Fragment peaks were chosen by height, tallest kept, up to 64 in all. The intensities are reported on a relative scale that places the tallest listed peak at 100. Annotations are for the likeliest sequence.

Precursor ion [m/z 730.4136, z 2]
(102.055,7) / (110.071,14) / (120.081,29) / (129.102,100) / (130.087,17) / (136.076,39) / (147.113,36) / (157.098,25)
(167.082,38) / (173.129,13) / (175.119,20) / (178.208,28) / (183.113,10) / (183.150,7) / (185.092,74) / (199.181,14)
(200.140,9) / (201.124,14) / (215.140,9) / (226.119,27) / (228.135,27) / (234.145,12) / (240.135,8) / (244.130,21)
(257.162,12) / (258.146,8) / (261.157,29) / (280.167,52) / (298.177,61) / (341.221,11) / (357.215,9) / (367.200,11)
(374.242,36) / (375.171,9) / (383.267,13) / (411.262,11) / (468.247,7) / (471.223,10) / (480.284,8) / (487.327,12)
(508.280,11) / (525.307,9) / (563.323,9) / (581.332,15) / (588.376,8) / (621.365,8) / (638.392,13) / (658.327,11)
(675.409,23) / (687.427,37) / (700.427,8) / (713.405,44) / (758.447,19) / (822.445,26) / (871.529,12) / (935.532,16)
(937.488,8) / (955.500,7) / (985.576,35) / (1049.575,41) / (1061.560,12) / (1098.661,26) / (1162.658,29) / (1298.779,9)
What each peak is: 147.113 (y1 +K), 261.157 (y2 +N), 374.242 (y3 +L), 487.327 (y4 +I), 588.376 (y5 +T), 675.409 (y6 +S), 822.445 (y7 +M(+15.99)), 935.532 (y8 +L), 1049.575 (y9 +N), 1162.658 (y10 +I), 185.092 (b2 +PS), 298.177 (b3 +I), 411.262 (b4 +I), 525.307 (b5 +N), 638.392 (b6 +L), 129.102 (y1-H2O), 130.087 (y1-NH3), 244.130 (y2-NH3), 357.215 (y3-NH3), 758.447 (y7-CH4SO), 871.529 (y8-CH4SO), 985.576 (y9-CH4SO), 1098.661 (y10-CH4SO), 1298.779 (y12-CH4SO), 167.082 (b2-H2O), 280.167 (b3-H2O), 508.280 (b5-NH3), 621.365 (b6-NH3), 955.500 (b9-H2O), 157.098 (a2), 383.267 (a4), 173.129 (internal SI-CO), 183.113 (internal SI-H2O), 200.140 (internal IN-CO), 201.124 (internal SI), 215.140 (internal TI), 228.135 (internal IN), 341.221 (internal IIN), 375.171 (internal NLM(+15.99))
Peptide candidates:
* PSIINLM(+15.99)STILNK - 99%
Modifications: oxidation on M7
Formula: C64H114N16O20S
Error: +0.7 ppm
Intensity explained: 70%
Residues whose order the peaks leave open: P1-S2

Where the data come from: The sample analysed here came from Borreliella burgdorferi. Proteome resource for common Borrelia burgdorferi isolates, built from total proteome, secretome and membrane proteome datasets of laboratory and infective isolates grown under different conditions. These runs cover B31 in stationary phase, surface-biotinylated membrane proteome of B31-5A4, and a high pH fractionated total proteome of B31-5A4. Recorded for this sample: run type: fraction series; strain: B31-5A4; extract: total proteome, high pH reversed-phase fractionation; fraction: fraction 11.